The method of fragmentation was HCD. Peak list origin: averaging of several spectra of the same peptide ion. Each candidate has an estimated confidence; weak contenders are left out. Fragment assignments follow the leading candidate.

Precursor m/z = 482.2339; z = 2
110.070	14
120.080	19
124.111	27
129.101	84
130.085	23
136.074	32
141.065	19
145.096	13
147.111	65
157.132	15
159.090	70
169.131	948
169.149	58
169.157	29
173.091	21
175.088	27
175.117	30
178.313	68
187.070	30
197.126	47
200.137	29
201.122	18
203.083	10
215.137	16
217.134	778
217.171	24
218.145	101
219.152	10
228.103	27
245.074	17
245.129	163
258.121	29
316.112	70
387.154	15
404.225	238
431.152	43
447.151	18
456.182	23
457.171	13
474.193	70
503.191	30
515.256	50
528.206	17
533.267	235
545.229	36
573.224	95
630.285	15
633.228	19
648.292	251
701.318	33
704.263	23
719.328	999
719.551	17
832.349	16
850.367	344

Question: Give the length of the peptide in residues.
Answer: It has 8 residues.

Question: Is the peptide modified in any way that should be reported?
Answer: Yes. Modification list: deamidation on N4.

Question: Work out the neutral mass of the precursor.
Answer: M = (m/z − 1.00728) × 2 = 962.453 Da.

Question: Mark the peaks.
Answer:
ion	m/z
y1-H2O	129.101
y1-NH3	130.085
y1	147.111
imm. W	159.090
int. MA-CO	175.088
int. AN[Deamidated]	187.070
y2-H2O	200.137
y2-NH3	201.122
int. MA	203.083
a2	217.134
y2	218.145
y2 M+1	219.152
int. N[Deamidated]E	245.074
b2	245.129
int. WA	258.121
int. AN[Deamidated]E	316.112
y3	404.225
int. N[Deamidated]EW	431.152
int. MAN[Deamidated]E	447.151
y4-H2O	515.256
y4	533.267
y5-H2O	630.285
y5	648.292
y6-H2O	701.318
y6	719.328
y7-H2O	832.349
y7	850.367

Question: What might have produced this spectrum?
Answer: LMAN[Deamidated]EWAK (confident, 99%)

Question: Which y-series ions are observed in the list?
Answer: y1, y2, y3, y4, y5, y6 and y7.